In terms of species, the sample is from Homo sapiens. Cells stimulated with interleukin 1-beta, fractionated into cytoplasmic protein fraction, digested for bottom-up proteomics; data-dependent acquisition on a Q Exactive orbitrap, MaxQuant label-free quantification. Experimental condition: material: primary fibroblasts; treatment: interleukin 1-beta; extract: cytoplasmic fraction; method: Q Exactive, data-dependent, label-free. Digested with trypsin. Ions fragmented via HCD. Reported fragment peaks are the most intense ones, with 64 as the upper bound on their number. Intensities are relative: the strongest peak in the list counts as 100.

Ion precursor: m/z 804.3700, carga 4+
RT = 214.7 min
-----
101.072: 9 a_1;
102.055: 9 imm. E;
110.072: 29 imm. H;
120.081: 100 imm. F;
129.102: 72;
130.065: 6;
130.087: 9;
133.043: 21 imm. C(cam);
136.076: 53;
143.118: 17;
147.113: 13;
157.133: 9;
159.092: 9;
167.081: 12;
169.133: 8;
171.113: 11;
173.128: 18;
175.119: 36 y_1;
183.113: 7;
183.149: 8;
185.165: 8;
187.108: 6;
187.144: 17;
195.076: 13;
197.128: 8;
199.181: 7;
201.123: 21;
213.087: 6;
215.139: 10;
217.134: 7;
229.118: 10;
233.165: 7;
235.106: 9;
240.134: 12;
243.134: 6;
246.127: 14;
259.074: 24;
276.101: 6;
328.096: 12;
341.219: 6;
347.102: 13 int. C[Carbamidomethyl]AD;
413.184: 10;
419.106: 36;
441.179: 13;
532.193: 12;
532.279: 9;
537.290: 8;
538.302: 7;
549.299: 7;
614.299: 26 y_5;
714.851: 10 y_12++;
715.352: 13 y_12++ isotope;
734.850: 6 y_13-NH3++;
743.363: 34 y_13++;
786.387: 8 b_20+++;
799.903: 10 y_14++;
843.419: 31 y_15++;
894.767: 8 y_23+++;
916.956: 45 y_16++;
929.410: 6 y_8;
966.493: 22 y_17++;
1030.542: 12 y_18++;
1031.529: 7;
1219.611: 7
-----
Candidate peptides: {"QMC[Carbamidomethyl]IC[Carbamidomethyl]ADFEKVFSIGPVFRAEDSNTHR": "90%"}
Modified residues: carbamidomethylation on C3 and carbamidomethylation on C5 | Molecular formula: C138H212N40O43S3 | Monoisotopic mass: 3213.4794 Da | Error: -8.9 ppm | Bonds covered: 12 of 26 | Protein: Aspartate--tRNA ligase, cytoplasmic (DARS1, P14868) | Location: 255-281 | Taxon: Homo sapiens | Precursor neutral mass: 3213.451 Da